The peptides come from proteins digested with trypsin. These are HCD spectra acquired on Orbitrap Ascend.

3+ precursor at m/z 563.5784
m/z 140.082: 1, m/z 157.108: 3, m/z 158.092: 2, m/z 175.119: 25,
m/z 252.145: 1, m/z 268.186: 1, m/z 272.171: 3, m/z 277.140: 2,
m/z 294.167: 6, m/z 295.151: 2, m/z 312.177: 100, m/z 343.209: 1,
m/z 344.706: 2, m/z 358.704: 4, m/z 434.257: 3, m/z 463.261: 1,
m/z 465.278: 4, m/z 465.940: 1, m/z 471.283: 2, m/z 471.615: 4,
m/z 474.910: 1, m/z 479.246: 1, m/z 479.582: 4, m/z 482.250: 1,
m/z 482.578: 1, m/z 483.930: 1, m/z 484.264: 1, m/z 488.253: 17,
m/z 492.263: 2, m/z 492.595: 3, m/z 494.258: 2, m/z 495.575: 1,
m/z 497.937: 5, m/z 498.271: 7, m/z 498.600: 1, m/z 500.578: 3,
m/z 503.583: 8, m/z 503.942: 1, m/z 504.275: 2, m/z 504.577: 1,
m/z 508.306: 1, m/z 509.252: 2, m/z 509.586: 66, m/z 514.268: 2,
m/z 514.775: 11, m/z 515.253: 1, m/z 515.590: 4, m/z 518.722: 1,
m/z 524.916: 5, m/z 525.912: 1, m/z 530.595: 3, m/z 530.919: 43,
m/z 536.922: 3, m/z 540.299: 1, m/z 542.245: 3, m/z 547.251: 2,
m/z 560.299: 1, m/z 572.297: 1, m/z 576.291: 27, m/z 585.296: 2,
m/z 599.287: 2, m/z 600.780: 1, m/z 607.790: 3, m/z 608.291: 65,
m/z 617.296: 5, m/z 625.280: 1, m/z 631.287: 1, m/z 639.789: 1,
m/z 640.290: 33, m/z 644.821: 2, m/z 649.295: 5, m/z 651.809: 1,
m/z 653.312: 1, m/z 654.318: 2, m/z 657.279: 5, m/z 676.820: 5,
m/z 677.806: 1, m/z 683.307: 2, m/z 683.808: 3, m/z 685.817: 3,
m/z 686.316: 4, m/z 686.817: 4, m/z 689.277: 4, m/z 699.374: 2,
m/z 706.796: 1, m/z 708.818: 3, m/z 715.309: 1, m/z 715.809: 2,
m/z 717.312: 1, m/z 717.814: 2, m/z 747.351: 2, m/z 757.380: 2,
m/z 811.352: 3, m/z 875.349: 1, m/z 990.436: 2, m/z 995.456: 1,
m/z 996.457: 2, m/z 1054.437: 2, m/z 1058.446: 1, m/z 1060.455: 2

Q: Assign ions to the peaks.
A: [(312.177, "y2"), (530.919, "prec-98^3"), (640.290, "b9-98^2"), (175.119, "y1"), (294.167, "y2-18"), (358.704, "b4-98^2"), (689.277, "b9^2"), (811.352, "y7-64"), (542.245, "prec-64^3"), (157.108, "y1-18"), (434.257, "b1"), (708.818, "b10-98^2"), (295.151, "y2-17"), (158.092, "y1-17"), (875.349, "y7"), (560.299, "b3-98")]

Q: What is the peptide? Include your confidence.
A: (tmtpro)-EGS(ph)RPM(ox)M(ox)GDHR
Estimated confidence: secure, 99%

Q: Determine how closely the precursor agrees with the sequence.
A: Compared with the calculated m/z (563.5784), the error amounts to +0.1 ppm.

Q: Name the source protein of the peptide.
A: Scaffold attachment factor B2 (SAFB2, Q14151), residues 785 to 795.

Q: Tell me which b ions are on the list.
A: b1 and b9.

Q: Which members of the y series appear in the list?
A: y1, y2 and y7.